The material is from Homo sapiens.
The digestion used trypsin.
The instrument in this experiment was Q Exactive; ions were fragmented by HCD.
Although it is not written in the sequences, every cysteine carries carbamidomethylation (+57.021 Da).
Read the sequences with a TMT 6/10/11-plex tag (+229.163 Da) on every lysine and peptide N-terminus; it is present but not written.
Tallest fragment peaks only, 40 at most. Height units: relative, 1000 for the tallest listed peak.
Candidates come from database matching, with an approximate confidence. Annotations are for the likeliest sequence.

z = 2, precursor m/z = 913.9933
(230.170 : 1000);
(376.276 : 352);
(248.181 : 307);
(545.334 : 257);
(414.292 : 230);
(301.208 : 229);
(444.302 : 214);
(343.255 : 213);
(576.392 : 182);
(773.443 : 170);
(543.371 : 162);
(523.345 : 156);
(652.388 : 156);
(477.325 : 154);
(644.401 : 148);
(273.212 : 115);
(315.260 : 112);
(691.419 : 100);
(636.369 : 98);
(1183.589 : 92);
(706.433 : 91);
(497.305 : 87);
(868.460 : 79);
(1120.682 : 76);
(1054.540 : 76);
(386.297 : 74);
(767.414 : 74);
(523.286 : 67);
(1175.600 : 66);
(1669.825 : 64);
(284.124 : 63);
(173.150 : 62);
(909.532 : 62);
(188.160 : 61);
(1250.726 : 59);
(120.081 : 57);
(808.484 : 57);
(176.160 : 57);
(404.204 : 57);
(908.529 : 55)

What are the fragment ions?
m/z 120.08: imm F
m/z 230.17: cleaved tag
m/z 273.21: a1
m/z 301.21: b1
m/z 376.28: y1
m/z 386.30: a2
m/z 414.29: b2
m/z 523.35: y2
m/z 545.33: b3
m/z 644.40: b4
m/z 652.39: y3
m/z 767.41: y4
m/z 773.44: b5
m/z 868.46: y5
m/z 1054.54: y6
m/z 1175.60: b8
m/z 1183.59: y7

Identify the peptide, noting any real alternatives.
ALMVEWTDEFK
Match confidence: high
Other candidates: none in contention

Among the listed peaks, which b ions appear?
b1, b2, b3, b4, b5 and b8.

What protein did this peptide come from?
Signal transducing adapter molecule 1 (STAM, Q92783), residues 110 to 120.

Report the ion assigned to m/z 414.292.
Assignment for m/z 414.292: b2, i.e. the first 2 residues (AL), charge 1+.

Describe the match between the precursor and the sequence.
Theoretical m/z 913.9918; mass error +1.7 ppm.